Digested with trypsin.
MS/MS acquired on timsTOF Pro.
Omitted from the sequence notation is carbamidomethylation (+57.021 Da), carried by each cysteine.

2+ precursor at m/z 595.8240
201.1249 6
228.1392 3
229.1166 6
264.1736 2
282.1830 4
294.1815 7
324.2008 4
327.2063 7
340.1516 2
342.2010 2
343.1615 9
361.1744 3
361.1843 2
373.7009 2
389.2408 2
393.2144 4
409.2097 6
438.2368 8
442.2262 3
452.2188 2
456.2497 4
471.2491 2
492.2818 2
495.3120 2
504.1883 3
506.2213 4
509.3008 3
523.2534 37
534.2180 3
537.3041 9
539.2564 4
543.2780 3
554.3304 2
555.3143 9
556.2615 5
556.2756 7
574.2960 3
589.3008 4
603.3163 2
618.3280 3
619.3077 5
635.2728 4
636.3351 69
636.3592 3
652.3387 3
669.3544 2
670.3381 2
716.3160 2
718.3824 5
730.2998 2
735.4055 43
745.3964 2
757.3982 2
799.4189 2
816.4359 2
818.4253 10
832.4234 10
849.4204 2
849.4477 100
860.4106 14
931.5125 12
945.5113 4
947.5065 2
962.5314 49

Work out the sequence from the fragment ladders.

Charge 2+ and m/z 595.8240 put the neutral mass of the precursor at 1189.633 Da.

Stepping through the y ions from the C-terminus, beginning from water plus a proton (19.018):
y2 294.1815: +275.1637 = a gap, perhaps F + K
y3 409.2097: +115.0282 = D
y4 523.2534: +114.0437 = N
y5 636.3351: +113.0817 = L/I
y6 735.4055: +99.0704 = V
y7 849.4477: +114.0422 = N
y8 962.5314: +113.0837 = L/I
From the last y ion to the whole peptide (MH+): 228.11 = a gap, perhaps D + L/I, or E + V, or M + P

From a start of one proton (1.007), the b ions read from the N-terminal end:
b2 229.1166: +228.1093 = a gap, perhaps D + L/I, or E + V, or M + P
b3 342.2010: +113.0844 = L/I
b4 456.2497: +114.0487 = N
b5 555.3143: +99.0646 = V

Partial sequence: <228.1093>LNVLND<275.1637>. Each L may be isoleucine.

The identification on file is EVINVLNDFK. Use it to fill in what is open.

EV weighs 228.111, for the gap of 228.1093.
FK weighs 275.163, for the gap of 275.1637.
Whole peptide: calculated 1189.634 Da, measured 1189.633.

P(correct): 99%
Marked peaks: a2 201.1249; b2 229.1166; y2 294.1815; b3 342.2010; internal-LND 343.1615; y3 409.2097; b4-18 438.2368; b4 456.2497; y4-17 506.2213; y4 523.2534; b5-18 537.3041; b5 555.3143; y5-18 618.3280; y5-17 619.3077; y5 636.3351; y6-17 718.3824; y6 735.4055; y7-17 832.4234; y7 849.4477; y8-17 945.5113; y8 962.5314